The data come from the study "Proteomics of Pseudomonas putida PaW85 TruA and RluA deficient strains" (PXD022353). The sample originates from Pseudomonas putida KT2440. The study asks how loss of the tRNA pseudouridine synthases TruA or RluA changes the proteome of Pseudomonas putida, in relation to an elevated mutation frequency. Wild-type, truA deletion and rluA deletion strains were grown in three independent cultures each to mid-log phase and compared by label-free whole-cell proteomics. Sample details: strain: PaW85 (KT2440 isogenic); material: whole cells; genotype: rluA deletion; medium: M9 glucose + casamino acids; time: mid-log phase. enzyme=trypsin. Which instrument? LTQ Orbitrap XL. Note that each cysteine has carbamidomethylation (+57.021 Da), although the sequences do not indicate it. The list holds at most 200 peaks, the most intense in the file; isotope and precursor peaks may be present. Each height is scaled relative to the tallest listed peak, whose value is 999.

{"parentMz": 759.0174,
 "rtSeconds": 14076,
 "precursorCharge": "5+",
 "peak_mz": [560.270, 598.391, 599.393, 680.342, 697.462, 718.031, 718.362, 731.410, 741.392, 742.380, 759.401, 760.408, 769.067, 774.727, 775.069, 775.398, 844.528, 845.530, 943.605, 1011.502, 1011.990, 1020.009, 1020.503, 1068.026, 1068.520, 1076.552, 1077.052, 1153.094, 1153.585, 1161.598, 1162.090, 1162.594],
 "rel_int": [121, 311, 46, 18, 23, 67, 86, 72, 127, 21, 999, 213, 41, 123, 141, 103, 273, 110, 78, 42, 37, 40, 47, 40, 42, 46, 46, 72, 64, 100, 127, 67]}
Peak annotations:
y5: 598.391
y6 +V: 697.462
y7 +F: 844.528
y8 +V: 943.605
b18++: 1020.009
b18+++: 680.342
b19++ +I: 1076.552
b19+++: 718.031
b21++ +LG: 1161.598
b21+++: 774.727
b18-NH3++: 1011.502
b19-NH3++: 1068.026
b21-NH3++: 1153.094
y5 M+1: 599.393
b19+++ M+1: 718.362
y7 M+1: 845.530
b18++ M+1: 1020.503
b19-NH3++ M+1: 1068.520
b19++ M+1: 1077.052
b21++ M+1: 1162.090
b21++ M+2: 1162.594
Interpretation: QKPIYHSTYTGRPPDEPAILGVALNEVFVPILQK
Est. probability: 60%